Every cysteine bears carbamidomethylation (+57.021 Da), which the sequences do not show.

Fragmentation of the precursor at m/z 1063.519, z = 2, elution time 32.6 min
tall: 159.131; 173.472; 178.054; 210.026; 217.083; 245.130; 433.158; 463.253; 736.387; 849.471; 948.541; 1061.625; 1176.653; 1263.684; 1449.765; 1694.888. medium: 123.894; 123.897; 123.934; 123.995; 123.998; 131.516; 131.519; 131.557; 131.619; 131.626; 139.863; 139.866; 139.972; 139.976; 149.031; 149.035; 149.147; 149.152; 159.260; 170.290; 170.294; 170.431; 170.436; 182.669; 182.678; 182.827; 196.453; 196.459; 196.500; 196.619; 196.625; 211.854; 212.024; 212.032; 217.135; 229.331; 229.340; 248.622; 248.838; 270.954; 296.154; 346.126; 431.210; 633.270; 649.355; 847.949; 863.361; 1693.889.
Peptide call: TDESPFWSDIVISSVSTQK, 99%
Modifications: none | Formula: C94H144N22O34 | Monoisotopic mass: 2125.0215 Da | Bond coverage: 12 of 18 | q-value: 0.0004 | Protein match: Silmilar to D-aminoacylase (dan, A0A2C9CA15) | Residues: 325-343 | Observed mass: 2125.023 Da | Residues the ladder does not order: T1-D2, P5-F6, S14-V15, S16-K19
Ion assignments: b2+ at 217.083 | b3+ at 346.126 | internal PFW at 431.210 | b4+ at 433.158 | y4+ at 463.253 | internal PFWSD at 633.270 | y6+ at 649.355 | y7+ at 736.387 | y8+ at 849.471 | b7+ at 863.361 | y9+ at 948.541 | y10+ at 1061.625 | y11+ at 1176.653 | y12+ at 1263.684 | y13+ at 1449.765 | y15+ at 1693.889 | y15+ isotope at 1694.888

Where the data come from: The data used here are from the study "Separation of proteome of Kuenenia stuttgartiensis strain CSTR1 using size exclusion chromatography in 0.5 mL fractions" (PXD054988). The sample originates from Candidatus Kuenenia stuttgartensis. Sample details: run type: fraction series; strain: CSTR1; material: cell extract; extract: size exclusion fraction F18 (0.5 mL); fraction: F18. The digestion used trypsin. Fragment spectra were generated by HCD and measured on Orbitrap Fusion.